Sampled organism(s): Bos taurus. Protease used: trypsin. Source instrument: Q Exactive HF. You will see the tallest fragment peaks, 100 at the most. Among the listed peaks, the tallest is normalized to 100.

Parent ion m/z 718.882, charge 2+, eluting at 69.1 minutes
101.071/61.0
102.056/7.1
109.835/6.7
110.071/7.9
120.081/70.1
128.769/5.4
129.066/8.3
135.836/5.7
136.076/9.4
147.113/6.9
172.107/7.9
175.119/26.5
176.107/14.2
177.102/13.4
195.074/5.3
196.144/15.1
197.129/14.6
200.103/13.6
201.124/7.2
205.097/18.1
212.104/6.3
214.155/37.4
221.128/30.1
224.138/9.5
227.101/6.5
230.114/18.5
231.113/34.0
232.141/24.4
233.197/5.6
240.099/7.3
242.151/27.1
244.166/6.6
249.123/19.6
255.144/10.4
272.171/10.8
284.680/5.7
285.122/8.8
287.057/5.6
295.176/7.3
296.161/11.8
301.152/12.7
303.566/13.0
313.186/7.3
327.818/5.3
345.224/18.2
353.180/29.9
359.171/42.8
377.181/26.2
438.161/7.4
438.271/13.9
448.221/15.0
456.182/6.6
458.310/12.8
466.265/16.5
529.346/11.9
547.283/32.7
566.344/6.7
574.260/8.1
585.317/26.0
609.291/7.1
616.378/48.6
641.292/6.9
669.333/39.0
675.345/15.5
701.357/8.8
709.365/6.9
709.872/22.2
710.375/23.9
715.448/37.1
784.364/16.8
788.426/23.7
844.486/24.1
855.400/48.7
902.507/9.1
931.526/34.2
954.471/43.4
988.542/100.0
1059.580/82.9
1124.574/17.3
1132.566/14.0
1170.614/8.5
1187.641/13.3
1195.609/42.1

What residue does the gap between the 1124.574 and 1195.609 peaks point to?
For a gap of 71.035, the match is alanine (A), with residue mass 71.037.

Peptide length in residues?
13 residues long.

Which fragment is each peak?
a1	101.071
immonium Y	136.076
y1	175.119
a2	214.155
b2-18	224.138
b2	242.151
y2-17	255.144
y2	272.171
b3-18	295.176
b3-17	296.161
b3	313.186
b4-17	353.180
b5-17	466.265
y5	669.333
parent-18^2	709.872
parent-17^2	710.375
y6	784.364
y7	855.400
y8	954.471
y10	1124.574
y11	1195.609

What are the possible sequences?
QLAGLVADYYAPR
Estimated confidence: 0.99

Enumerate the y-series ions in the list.
y1, y2, y5, y6, y7, y8, y10 and y11.

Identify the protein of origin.
Alpha-N-acetylglucosaminidase (NAGLU, G3MXZ7), residues 662 to 674.

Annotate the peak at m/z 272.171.
For m/z 272.171, the assignment is y2: the last 2 residues (PR), charge 1+.